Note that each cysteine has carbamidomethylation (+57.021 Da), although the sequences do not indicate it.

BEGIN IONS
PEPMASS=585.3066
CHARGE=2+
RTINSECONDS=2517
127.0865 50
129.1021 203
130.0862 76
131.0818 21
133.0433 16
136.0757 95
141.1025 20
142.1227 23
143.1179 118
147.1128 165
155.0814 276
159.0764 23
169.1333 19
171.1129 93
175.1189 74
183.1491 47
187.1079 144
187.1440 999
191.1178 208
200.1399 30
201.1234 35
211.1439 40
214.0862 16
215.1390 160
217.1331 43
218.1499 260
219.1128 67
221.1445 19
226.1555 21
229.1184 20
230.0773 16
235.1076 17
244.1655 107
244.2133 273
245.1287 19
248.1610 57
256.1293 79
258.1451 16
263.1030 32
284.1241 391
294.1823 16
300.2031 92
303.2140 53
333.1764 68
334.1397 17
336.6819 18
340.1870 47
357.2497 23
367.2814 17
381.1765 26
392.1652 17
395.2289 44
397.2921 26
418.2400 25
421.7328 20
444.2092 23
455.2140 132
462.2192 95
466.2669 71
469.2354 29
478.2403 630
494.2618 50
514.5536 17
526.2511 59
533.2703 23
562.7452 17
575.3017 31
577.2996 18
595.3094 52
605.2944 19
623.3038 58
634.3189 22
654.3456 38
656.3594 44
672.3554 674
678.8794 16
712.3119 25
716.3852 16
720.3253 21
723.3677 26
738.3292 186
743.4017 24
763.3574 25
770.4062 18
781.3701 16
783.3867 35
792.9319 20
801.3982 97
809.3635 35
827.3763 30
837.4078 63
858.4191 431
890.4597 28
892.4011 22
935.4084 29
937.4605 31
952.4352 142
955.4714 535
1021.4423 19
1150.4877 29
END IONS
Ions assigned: 147.1128 y1; 218.1499 y2; 333.1764 y3; 462.2192 y4; 575.3017 y5; 672.3554 y6; 336.6819 y6²⁺; 801.3982 y7; 858.4191 y8; 955.4714 y9; 478.2403 y9²⁺; 215.1390 b2; 595.3094 b6; 129.1021 y1-H2O; 130.0862 y1-NH3; 200.1399 y2-H2O; 201.1234 y2-NH3; 444.2092 y4-H2O; 654.3456 y6-H2O; 783.3867 y7-H2O; 937.4605 y9-H2O; 469.2354 y9-H2O²⁺; 294.1823 b3-H2O; 577.2996 b6-H2O; 187.1440 a2; 127.0865 internal PG-CO; 155.0814 internal PG; 183.1491 internal IP-CO; 211.1439 internal IP; 284.1241 internal PGE; 340.1870 internal EPI; 381.1765 internal PGEP; 455.2140 internal PIED; 494.2618 internal PGEPI; 526.2511 internal PIEDA; 623.3038 internal PGEPIE
Match: TIPGEPIEDAK [0.99]
PTMs: none; Formula: C51H84N12O19; Theoretical neutral mass: 1168.5976 Da; Error: +0.9 ppm; Bond coverage: 9 of 10; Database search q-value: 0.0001; Precursor neutral mass: 1168.599 Da; Stretches of unproven order: T1-I2
Likely co-fragmented peptide: AFDNQEAFTK, 2+, precursor 585.78. Ions: 219.1128 b2; 248.1610 y2; 334.1397 b3; 395.2289 y3; 466.2669 y4; 723.3677 y6; 837.4078 y7; 952.4352 y8

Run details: The sample under study is from Entamoeba histolytica HM-1:IMSS. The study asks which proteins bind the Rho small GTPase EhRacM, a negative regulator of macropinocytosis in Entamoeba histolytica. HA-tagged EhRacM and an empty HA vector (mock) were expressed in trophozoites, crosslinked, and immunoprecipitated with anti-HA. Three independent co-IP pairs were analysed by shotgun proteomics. Conditions of this sample: strain: HM-1:IMSS; material: trophozoites; genotype: HA-EhRacM overexpression; treatment: DSP crosslinking; medium: BIS medium; extract: anti-HA co-immunoprecipitation eluate. The peptides result from digestion with trypsin. The instrument was Orbitrap Fusion Lumos.